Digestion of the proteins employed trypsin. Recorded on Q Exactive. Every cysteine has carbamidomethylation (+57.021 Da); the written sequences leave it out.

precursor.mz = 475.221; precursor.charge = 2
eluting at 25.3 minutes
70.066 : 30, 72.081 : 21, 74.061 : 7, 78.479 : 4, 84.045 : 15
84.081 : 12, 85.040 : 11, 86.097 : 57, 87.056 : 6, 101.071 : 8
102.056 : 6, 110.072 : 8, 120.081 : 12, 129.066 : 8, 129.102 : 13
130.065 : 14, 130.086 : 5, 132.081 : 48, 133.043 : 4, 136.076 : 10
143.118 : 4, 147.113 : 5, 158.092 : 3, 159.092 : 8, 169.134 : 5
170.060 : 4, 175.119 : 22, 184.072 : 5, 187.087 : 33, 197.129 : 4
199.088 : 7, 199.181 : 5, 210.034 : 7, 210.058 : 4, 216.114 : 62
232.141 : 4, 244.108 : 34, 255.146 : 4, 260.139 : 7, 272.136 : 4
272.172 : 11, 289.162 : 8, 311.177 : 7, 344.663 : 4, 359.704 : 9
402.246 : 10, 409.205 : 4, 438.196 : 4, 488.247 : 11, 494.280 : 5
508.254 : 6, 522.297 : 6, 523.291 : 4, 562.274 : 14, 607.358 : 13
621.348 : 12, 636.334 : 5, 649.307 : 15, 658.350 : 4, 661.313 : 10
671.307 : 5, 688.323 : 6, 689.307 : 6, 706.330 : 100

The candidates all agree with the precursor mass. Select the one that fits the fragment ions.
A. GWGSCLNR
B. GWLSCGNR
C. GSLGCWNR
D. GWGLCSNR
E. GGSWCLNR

The peptide is GWGSCLNR (A). Series b and y, matched ions: 7 for A, 4 for B, 2 for C, 5 for D and 4 for E.

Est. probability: 99%
Peak assignments: y1 (175.119) | y2 (289.162) | y3 (402.246) | y4 (562.274) | y5 (649.307) | y6 (706.330) | b2 (244.108) | y1-NH3 (158.092) | y2-NH3 (272.136) | y6-H2O (688.323) | y6-NH3 (689.307) | y6-H2O++ (344.663) | y7-NH3++ (438.196) | a2 (216.114) | imm. L/I (86.097) | imm. N (87.056) | imm. C(cam) (133.043) | imm. W (159.092)